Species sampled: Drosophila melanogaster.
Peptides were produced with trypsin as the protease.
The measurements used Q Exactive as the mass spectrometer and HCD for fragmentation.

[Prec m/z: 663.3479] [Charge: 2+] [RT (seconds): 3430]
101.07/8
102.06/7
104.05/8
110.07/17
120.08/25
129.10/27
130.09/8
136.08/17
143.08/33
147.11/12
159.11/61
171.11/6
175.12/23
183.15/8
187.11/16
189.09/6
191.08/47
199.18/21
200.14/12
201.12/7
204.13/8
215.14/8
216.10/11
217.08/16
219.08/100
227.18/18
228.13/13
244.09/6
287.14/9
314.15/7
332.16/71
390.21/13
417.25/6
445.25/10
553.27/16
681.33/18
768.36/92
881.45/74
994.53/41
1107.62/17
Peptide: SMLLLSQYSQR (very high, 99%)
Modified residues: none; Precursor mass error: +0.2 ppm; Share of listed intensity explained: 68%; Organism: Drosophila melanogaster
Fragment ions: 175.12 y1, 390.21 y3, 553.27 y4, 681.33 y5, 768.36 y6, 881.45 y7, 994.53 y8, 1107.62 y9, 219.08 b2, 332.16 b3, 445.25 b4, 314.15 b3-18, 191.08 a2, 417.25 a4, 199.18 int(LL-28), 201.12 int(LS), 216.10 int(SQ), 227.18 int(LL), 101.07 Imm-Q, 104.05 Imm-M, 136.08 Imm-Y